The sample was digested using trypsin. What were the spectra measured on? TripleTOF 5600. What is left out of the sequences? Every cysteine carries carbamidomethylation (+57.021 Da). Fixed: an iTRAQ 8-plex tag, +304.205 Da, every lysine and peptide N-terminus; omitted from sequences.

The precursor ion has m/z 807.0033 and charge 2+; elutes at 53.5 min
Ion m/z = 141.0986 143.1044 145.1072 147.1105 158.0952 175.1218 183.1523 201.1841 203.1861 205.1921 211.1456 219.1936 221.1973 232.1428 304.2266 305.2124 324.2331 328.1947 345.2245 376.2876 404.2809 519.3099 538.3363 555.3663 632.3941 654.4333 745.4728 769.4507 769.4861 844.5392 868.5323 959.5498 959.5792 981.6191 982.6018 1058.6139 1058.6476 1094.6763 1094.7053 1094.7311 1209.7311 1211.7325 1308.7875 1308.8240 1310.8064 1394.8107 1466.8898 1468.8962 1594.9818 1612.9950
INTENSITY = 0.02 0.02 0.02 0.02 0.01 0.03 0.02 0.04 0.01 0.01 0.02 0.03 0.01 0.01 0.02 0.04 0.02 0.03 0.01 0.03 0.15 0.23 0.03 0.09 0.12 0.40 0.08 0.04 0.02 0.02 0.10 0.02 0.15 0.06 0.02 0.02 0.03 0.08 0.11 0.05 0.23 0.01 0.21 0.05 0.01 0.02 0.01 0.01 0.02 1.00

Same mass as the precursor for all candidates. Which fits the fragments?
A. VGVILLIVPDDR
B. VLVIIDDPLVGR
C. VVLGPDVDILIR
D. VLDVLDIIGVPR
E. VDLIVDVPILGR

E, VDLIVDVPILGR.

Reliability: 0.99
Annotation: 1613.00: precursor, 654.43: y6, 1209.73: y11, 519.31: b2, 404.28: b1, 959.58: b6, 632.39: b3, 1094.71: y10, 868.53: y8, 555.37: y5, 745.47: b4, 981.62: y9, 769.45: y7, 305.21: cleaved tag, 538.34: y5-NH3, 175.12: y1, 376.29: a1, 328.19: y3-NH3, 1058.65: b7, 183.15: internal PI-CO, 844.54: b5, 211.15: internal PI, 324.23: internal PIL, 232.14: y2, 345.22: y3, 158.10: y1-NH3